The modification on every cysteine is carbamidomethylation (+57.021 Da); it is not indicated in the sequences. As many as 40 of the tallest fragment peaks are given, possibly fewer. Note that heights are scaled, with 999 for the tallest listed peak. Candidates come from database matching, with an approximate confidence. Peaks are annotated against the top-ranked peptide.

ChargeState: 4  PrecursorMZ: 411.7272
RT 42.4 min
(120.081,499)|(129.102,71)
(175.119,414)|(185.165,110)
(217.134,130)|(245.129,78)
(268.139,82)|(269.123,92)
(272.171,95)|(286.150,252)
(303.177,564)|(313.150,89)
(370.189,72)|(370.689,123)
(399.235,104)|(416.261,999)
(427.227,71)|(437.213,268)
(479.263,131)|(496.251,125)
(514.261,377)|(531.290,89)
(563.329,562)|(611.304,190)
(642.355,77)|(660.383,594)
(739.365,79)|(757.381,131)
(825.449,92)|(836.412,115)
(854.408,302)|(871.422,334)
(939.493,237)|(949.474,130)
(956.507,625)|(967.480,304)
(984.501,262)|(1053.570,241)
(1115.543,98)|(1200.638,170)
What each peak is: y3 416.261; y5 660.383; y2 303.177; y4 563.329; immonium F 120.081; y1 175.119; b4 514.261; b7 871.422; b8-NH3 967.480; b7-NH3 854.408; b8 984.501; b2 286.150; b6 757.381; int PF-CO 217.134; b4-H2O 496.251; b3 399.235; b2-NH3 269.123; b2-H2O 268.139; b6-H2O 739.365; int PF 245.129; b5 642.355; b6-H2O^2 370.189
Interpretation: ERLDKDNIPFLQR
Match probability: 99%
Elemental formula: C72H118N22O22
Bonds covered: 11 of 12
Protein: Sorting nexin MVP1 (SMACR_02076, A0A8S8ZVA5)
Organism: Sordaria macrospora
Observed mass: 1642.880 Da

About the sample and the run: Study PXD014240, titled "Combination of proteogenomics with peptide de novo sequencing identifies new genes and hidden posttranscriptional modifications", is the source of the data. The sample derives from Sordaria macrospora. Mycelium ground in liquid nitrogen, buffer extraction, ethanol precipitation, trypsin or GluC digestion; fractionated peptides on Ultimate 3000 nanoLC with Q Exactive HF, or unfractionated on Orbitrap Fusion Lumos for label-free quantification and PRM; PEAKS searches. Experimental condition: strain: R19027 (wild type); genotype: wild type; genome: PRJNA391581; material: mycelium; time: 7 days; medium: BMM liquid medium; method: trypsin digestion, pH 8. The protease used was trypsin.